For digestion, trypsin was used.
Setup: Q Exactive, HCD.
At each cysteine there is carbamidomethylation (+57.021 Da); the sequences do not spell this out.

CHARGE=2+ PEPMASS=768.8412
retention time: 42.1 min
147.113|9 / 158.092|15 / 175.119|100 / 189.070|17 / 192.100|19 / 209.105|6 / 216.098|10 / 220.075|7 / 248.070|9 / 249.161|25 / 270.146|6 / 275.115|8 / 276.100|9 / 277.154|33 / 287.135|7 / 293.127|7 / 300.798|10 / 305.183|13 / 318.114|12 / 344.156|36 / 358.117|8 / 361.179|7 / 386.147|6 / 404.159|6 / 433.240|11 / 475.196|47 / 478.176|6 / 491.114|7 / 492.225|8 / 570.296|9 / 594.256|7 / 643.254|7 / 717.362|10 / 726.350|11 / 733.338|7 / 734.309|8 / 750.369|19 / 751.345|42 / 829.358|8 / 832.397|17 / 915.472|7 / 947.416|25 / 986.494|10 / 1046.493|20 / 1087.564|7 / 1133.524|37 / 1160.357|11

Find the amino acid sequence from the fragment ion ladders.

Precursor m/z = 768.8412, charge = 2+, neutral mass = 1535.668 Da.

Beginning at water plus a proton (19.018), read the y ions from the C-terminus:
y1 147.113: +128.095 = K
y3 305.183: +158.070 = perhaps A + S, or G + T (order unknown)
y4 433.240: +128.057 = Q
y5 570.296: +137.056 = H
y6 717.362: +147.066 = F
y7 832.397: +115.035 = D
y8 947.416: +115.019 = D
y9 1046.493: +99.077 = V
y10 1133.524: +87.031 = S
How far from the last y ion to MH+? 403.15 = a gap, left open

Starting from a proton (1.007), the b series reads from the N-terminus:
b2 189.070: +188.063 = perhaps G + M, or S + T (order unknown)
b3 276.100: +87.030 = S
b4 404.159: +128.059 = Q

These steps get as far as [188.063]SQSVDDFHQ[158.070]K, leaving the gaps open.

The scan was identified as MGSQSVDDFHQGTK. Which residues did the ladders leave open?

MG weighs 188.062, for the gap of 188.063.
GT weighs 158.069, for the gap of 158.070.
Whole peptide: calculated 1535.667 Da, measured 1535.668.

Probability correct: 99%
Peak annotations: 147.113 -> y1; 189.070 -> b2; 276.100 -> b3; 287.135 -> QGT internal; 305.183 -> y3; 386.147 -> b4-H2O; 404.159 -> b4; 433.240 -> y4; 570.296 -> y5; 717.362 -> y6; 832.397 -> y7; 947.416 -> y8; 1046.493 -> y9; 1133.524 -> y10